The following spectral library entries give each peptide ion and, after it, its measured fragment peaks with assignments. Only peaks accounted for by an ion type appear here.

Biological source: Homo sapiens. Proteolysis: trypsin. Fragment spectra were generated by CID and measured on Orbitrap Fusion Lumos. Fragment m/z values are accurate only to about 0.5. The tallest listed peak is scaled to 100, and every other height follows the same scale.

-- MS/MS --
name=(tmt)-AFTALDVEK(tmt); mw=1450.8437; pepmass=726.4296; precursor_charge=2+
* (273.26; 7) (a1)
* (301.27; 23) (b1)
* (376.33; 58) (y1)
* (377.27; 15) (y1+i)
* (448.34; 17) (b2)
* (505.35; 22) (y2)
* (549.36; 20) (b3)
* (602.35; 11) (b4-18)
* (604.47; 79) (y3)
* (620.37; 34) (b4)
* (717.81; 100) (prec-18^2)
* (719.47; 25) (y4)
* (733.47; 8) (b5)
* (832.64; 16) (y5)
* (848.55; 52) (b6)
* (903.59; 23) (y6)
* (947.52; 11) (b7)
* (1004.64; 19) (y7)
* (1076.60; 11) (b8)
* (1151.66; 9) (y8)
P(correct): 0.99

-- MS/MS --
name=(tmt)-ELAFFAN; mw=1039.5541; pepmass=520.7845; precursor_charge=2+
* (187.10; 3) (y2-17)
* (204.14; 11) (y2)
* (334.19; 3) (y3-17)
* (351.15; 19) (y3)
* (455.37; 3) (b2-17)
* (498.20; 9) (y4)
* (511.95; 10) (prec-18^2)
* (543.41; 12) (b3)
* (690.49; 42) (b4)
* (837.54; 52) (b5)
* (908.64; 100) (b6)
P(correct): 0.99